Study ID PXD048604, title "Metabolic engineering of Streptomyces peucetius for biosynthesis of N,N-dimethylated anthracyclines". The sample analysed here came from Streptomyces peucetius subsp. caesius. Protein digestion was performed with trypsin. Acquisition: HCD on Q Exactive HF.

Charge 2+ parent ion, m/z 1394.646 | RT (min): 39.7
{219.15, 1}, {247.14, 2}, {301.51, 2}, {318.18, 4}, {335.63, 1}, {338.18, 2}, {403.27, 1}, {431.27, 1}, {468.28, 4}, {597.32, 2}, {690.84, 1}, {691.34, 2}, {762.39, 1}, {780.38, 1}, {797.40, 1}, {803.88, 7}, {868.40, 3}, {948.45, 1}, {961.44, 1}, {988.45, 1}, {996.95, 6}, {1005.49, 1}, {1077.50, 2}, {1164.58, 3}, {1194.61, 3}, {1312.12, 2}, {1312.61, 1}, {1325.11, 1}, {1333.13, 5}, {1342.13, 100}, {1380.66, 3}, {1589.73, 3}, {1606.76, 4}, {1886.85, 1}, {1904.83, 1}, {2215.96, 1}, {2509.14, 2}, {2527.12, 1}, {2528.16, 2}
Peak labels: 468.28 y3, 597.32 y4, 797.40 y6, 247.14 b2, 318.18 b3, 431.27 b4, 691.34 b6, 762.39 b7, 948.45 b9, 1077.50 b10, 780.38 y6-17, 1312.61 y24-17^2, 219.15 a2, 403.27 a4
First choice: FVALMEAGEEPESEAAM(+57.02)AAAEEHRR (15%) or FVALMEAGEEPESE(+57.02)AAMAAAEEHRR (10%) or FVALMEAGEEPE(+57.02)SEAAMAAAEEHRR (10%)
The doubt is over which residue is modified.